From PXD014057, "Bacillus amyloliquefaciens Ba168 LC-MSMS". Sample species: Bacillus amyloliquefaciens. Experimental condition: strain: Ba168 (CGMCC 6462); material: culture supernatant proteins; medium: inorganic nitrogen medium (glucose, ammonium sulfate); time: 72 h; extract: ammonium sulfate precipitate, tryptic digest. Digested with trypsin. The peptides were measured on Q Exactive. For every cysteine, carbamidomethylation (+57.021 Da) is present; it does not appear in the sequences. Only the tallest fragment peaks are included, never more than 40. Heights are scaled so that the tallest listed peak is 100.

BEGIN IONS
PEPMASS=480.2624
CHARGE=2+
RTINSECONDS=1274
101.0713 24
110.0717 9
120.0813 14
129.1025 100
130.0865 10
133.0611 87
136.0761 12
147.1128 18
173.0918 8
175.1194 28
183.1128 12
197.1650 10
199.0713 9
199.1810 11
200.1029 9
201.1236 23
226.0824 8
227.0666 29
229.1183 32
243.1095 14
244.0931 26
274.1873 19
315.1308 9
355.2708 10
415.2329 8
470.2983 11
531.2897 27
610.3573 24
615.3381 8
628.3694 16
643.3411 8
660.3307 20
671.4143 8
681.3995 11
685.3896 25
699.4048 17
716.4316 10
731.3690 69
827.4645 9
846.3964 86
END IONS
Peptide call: KLLDGTAQN [high]
Formula: C40H70N12O15
Matched intensity: 30%
Cleavage: one end was not made by the enzyme
Fragment matches: 101.0713 is Imm-Q; 133.0611 is y1; 243.1095 is y2-18; 244.0931 is y2-17; 315.1308 is y3-17; 355.2708 is b3; 470.2983 is b4; 610.3573 is b6-18; 628.3694 is b6; 671.4143 is a7; 681.3995 is b7-18; 699.4048 is b7; 827.4645 is b8